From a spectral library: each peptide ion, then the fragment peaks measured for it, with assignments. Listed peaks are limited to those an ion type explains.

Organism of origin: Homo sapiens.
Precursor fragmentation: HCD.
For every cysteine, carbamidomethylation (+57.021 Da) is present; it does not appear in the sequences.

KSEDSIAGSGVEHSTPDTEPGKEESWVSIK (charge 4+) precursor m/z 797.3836
110.071 [18.4] [imm(H)]
129.102 [100.0] [y1-H2O]
130.086 [18.2] [y1-NH3]
147.113 [47.9] [y1]
159.092 [8.9] [imm(W)]
173.128 [15.8] [SI-CO internal]
186.124 [12.7] [GK internal]
189.087 [10.3] [ST internal]
201.123 [7.2] [SI internal]
203.066 [6.9] [DS internal]
213.087 [11.3] [PD internal]
216.134 [9.4] [b2]
217.082 [17.2] [SE internal]
231.097 [7.7] [TE internal]
260.197 [16.1] [y2]
267.109 [8.2] [EH internal]
283.176 [33.6] [PGK internal]
314.135 [12.0] [TPD internal]
332.109 [11.1] [SED internal]
347.229 [42.0] [y3]
412.218 [7.5] [EPGK internal]
415.182 [7.4] [TPDT internal]
443.176 [13.9] [b4-NH3]
446.296 [11.7] [y4]
460.202 [12.5] [b4]
541.260 [7.3] [PGKEE internal]
547.234 [9.4] [b5]
553.297 [10.9] [y9(2+)]
621.828 [8.1] [y11-NH3(2+)]
630.334 [83.1] [y11(2+)]
632.324 [11.1] [a6]
649.301 [10.5] [b13(2+)]
660.316 [16.9] [b6]
692.817 [12.7] [b14(2+)]
719.403 [13.8] [y6]
731.352 [10.4] [b7]
734.333 [15.5] [b15-H2O(2+)]
743.345 [17.8] [b15(2+)]
745.372 [11.4] [y13(2+)]
760.381 [14.4] [a8]
788.375 [7.8] [b8]
793.124 [14.3] [parent-NH3(4+)]
793.374 [10.9] [parent-NH3(4+)+i]
848.443 [16.2] [y7]
849.385 [19.5] [b17(2+)]
851.419 [23.8] [y15(2+)]
932.421 [14.1] [b10]
955.914 [14.8] [b19-NH3(2+)]
964.429 [36.9] [b19(2+)]
977.492 [26.7] [y8]
1013.979 [15.1] [y18(2+)]
1160.543 [20.9] [b12]
1161.532 [12.9] [b23-NH3(2+)]
1162.593 [16.8] [y10]
1259.662 [29.5] [y11]
Probability: 99%

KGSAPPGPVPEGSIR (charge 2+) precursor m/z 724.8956
155.079 [1.6] [PG internal]
168.111 [1.5] [b2-H2O]
169.095 [2.0] [b2-NH3]
175.117 [6.5] [y1]
186.121 [2.6] [b2]
195.111 [1.2] [PP internal]
198.087 [1.8] [GSA-H2O internal]
201.123 [16.3] [SI internal]
216.097 [2.2] [GSA internal]
240.134 [2.1] [GSI-H2O internal]
254.147 [1.1] [GPV internal]
255.143 [1.8] [b3-H2O]
256.127 [1.3] [b3-NH3]
258.143 [1.6] [GSI internal]
273.155 [2.2] [b3]
284.123 [3.4] [PEG internal]
313.148 [1.4] [GSAP internal]
316.197 [6.4] [a4]
326.181 [4.7] [b4-H2O]
327.164 [1.1] [b4-NH3]
344.191 [13.9] [b4]
351.201 [2.7] [PGPV internal]
370.207 [1.2] [y7-H2O(2+)]
413.249 [6.1] [a5]
423.233 [3.6] [b5-H2O]
427.738 [1.3] [y8(2+)]
432.254 [7.7] [y4]
441.244 [3.4] [b5]
448.253 [3.7] [PPGPV internal]
504.775 [14.4] [y10(2+)]
553.302 [100.0] [y11(2+)]
567.324 [1.1] [a7]
577.308 [1.6] [b7-H2O]
595.318 [2.2] [b7]
641.324 [2.6] [y6-NH3]
658.349 [15.9] [y6]
715.886 [1.7] [parent-H2O(2+)]
757.417 [1.4] [y7]
763.444 [1.3] [a9]
791.437 [3.8] [b9]
854.470 [10.6] [y8]
911.491 [14.5] [y9]
991.516 [1.4] [y10-NH3]
1008.544 [44.2] [y10]
1017.530 [1.1] [b11]
1087.589 [2.8] [y11-H2O]
1088.571 [3.8] [y11-NH3]
1105.596 [52.4] [y11]
1176.640 [4.2] [y12]
1263.665 [2.7] [y13]
1320.685 [8.7] [y14]
Probability: 99%

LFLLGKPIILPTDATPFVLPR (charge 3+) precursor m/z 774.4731
120.081 [21.8] [imm(F)]
171.113 [7.2] [LG internal]
175.119 [2.9] [y1]
181.098 [2.5] [PT-H2O internal]
183.149 [11.1] [PI-CO internal]
186.124 [6.2] [GK internal]
199.108 [6.5] [PT internal]
199.181 [2.6] [LL-CO internal]
211.144 [11.7] [PI internal]
217.134 [3.1] [PF-CO internal]
227.175 [1.8] [LL internal]
233.165 [28.2] [a2]
245.129 [2.9] [PF internal]
255.144 [2.5] [y2-NH3]
261.160 [38.5] [b2]
272.173 [10.0] [y2]
296.125 [7.8] [PTD-H2O internal]
314.135 [14.3] [PTD internal]
324.228 [8.7] [PII internal]
344.197 [3.1] [PFV internal]
364.727 [12.7] [y6(2+)]
374.245 [25.6] [b3]
385.172 [9.3] [PTDA internal]
385.257 [9.4] [y3]
412.291 [2.2] [LLGK internal]
437.312 [8.6] [PIIL internal]
445.244 [1.7] [TPFV internal]
452.324 [1.9] [KPII internal]
484.325 [8.9] [y4]
486.219 [5.8] [PTDAT internal]
487.328 [2.8] [b4]
544.350 [1.6] [b5]
598.328 [2.0] [y11-H2O(2+)]
607.334 [10.2] [y11(2+)]
631.395 [12.7] [y5]
672.446 [6.7] [b6]
728.446 [100.0] [y6]
769.497 [2.3] [b7]
829.493 [20.3] [y7]
882.590 [13.3] [b8]
900.530 [22.2] [y8]
995.667 [28.6] [b9]
997.554 [2.0] [y9-H2O]
1015.557 [22.6] [y9]
1031.127 [1.8] [y19(2+)]
1098.596 [1.8] [y10-H2O]
1108.750 [25.3] [b10]
1116.608 [17.2] [y10]
1195.650 [15.9] [y11-H2O]
1213.658 [53.5] [y11]
1326.734 [2.4] [y12]
1649.959 [2.8] [y15]
Probability: 99%

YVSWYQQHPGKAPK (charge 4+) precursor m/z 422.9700
110.071 [19.3] [imm(H)]
129.102 [32.1] [y1-H2O]
130.086 [5.1] [y1-NH3]
136.075 [100.0] [imm(Y)]
147.113 [11.0] [y1]
159.091 [11.4] [imm(W)]
159.113 [1.5] [VS-CO internal]
169.096 [2.1] [AP internal]
186.124 [1.5] [GK internal]
187.108 [2.0] [VS internal]
226.154 [5.8] [y2-H2O]
235.143 [27.0] [a2]
244.165 [13.6] [y2]
246.123 [16.1] [SW-CO internal]
263.139 [7.0] [b2]
266.125 [1.6] [QH internal]
274.118 [8.3] [SW internal]
283.176 [4.3] [PGK internal]
292.129 [4.1] [YQ internal]
299.188 [2.5] [y6(2+)]
315.203 [4.5] [y3]
332.160 [1.5] [b3-H2O]
350.170 [2.0] [b3]
354.213 [8.6] [PGKA internal]
367.720 [1.6] [y7(2+)]
420.190 [1.3] [YQQ internal]
487.265 [6.2] [y9-NH3(2+)]
495.777 [1.2] [y9(2+)]
500.320 [2.6] [y5]
518.240 [1.2] [b4-H2O]
557.243 [2.3] [YQQH internal]
577.308 [7.5] [y10(2+)]
597.371 [16.2] [y6]
734.430 [3.0] [y7]
Probability: 99%

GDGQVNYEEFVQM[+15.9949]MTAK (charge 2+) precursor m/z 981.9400
129.103 [13.8] [y1-H2O]
130.087 [9.7] [y1-NH3]
136.077 [16.8] [imm(Y)]
147.114 [29.8] [y1]
173.057 [16.2] [b2]
186.089 [63.7] [GQ internal]
200.141 [9.7] [y2-H2O]
214.121 [9.8] [VN internal]
218.152 [15.9] [y2]
230.079 [11.6] [b3]
250.120 [6.4] [NY-CO internal]
278.114 [8.2] [NY internal]
285.159 [11.8] [GQV internal]
293.116 [12.2] [YE internal]
301.118 [8.6] [DGQ internal]
301.188 [7.7] [y3-H2O]
319.200 [36.4] [y3]
330.141 [7.5] [a4]
340.127 [82.9] [b4-H2O]
358.139 [52.4] [b4]
429.212 [32.0] [a5]
440.179 [55.5] [b5-NH3]
450.241 [36.5] [y4]
457.208 [47.5] [b5]
533.282 [9.4] [y5-CH4SO]
554.226 [61.5] [b6-NH3]
571.254 [11.4] [b6]
597.278 [43.0] [y5]
708.308 [12.9] [y6-NH3]
717.294 [37.2] [b7-NH3]
725.339 [69.7] [y6]
734.315 [9.8] [b7]
824.410 [61.6] [y7]
907.478 [28.2] [y8-CH4SO]
971.474 [65.1] [y8]
1036.522 [38.0] [y9-CH4SO]
1082.513 [9.3] [y9-H2O]
1100.519 [60.5] [y9]
1229.561 [100.0] [y10]
1328.634 [14.7] [y11-CH4SO]
1605.734 [29.9] [y13]
Probability: 95%